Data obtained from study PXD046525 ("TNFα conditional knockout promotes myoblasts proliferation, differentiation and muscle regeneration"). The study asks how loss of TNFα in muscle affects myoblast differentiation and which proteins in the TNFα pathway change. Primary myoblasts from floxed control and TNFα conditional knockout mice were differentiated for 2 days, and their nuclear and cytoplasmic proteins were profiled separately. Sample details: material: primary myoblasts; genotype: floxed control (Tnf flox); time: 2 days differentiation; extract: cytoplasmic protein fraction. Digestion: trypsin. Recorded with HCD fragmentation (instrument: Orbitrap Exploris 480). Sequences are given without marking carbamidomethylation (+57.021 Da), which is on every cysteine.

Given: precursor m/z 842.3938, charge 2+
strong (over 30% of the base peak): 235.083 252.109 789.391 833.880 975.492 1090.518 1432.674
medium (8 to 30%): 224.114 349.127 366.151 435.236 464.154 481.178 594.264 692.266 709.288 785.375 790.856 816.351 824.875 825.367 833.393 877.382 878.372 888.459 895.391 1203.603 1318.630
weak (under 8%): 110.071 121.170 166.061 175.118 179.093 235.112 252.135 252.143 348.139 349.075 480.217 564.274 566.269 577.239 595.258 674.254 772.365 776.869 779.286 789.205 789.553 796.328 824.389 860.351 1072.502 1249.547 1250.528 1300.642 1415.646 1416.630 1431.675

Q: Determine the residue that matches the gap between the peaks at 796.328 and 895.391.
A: The residue mass of valine (V) is 99.068, which matches the gap of 99.063.

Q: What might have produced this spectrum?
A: NHNDLN[+0.9840]SVPQEPYR
Reliability: 99%

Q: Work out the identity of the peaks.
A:
110.071,imm H
175.118,y(1)
224.114,a(2)
235.083,b(2)-NH3
252.109,b(2)
348.139,b(3)-H2O
349.127,b(3)-NH3
366.151,b(3)
435.236,y(3)
464.154,b(4)-NH3
481.178,b(4)
564.274,y(4)
566.269,a(5)
577.239,b(5)-NH3
594.264,b(5)
692.266,b(6)-NH3
709.288,b(6)
772.365,y(6)-NH3
785.375,y(13)^2
789.391,y(6)
796.328,b(7)
833.393,precursor-H2O^2
833.880,precursor-NH3^2
877.382,b(8)-H2O
878.372,b(8)-NH3
888.459,y(7)
895.391,b(8)
975.492,y(8)
1072.502,y(9)-H2O
1090.518,y(9)
1203.603,y(10)
1249.547,b(11)
1318.630,y(11)
1415.646,y(12)-NH3
1432.674,y(12)

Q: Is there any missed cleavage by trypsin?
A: None were missed.

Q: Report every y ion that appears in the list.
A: y1, y3, y4, y6, y7, y8, y9, y10, y11, y12 and y13.

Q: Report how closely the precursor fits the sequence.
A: Since the calculated m/z is 842.3897, the error works out to +4.9 ppm.